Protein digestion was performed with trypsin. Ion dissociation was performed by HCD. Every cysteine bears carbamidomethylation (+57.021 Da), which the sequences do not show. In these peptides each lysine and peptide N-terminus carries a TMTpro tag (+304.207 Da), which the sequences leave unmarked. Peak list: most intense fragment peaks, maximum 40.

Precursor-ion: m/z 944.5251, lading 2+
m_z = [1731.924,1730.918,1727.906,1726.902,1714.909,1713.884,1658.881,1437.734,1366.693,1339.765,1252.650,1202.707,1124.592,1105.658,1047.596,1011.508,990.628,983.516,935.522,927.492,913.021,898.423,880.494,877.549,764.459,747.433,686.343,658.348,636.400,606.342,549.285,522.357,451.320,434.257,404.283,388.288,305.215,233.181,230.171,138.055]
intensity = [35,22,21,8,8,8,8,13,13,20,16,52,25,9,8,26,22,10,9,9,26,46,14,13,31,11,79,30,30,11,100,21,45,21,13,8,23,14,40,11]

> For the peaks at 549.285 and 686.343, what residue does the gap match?
The distance between the peaks is 137.058, which fits the residue mass of histidine (H), 137.059.

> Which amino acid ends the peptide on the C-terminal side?
Lysine (K).

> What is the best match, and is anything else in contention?
EDHPDLIQNAK (99%)

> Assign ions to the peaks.
305.215 [tag ion], 434.257 [b1], 451.320 [y1], 522.357 [y2], 549.285 [b2], 636.400 [y3], 658.348 [a3], 686.343 [b3], 747.433 [y4-NH3], 764.459 [y4], 877.549 [y5], 898.423 [b5], 935.522 [prec-H2O(2+)], 983.516 [a6], 990.628 [y6], 1011.508 [b6], 1105.658 [y7], 1124.592 [b7], 1202.707 [y8], 1252.650 [b8], 1339.765 [y9], 1366.693 [b9], 1437.734 [b10]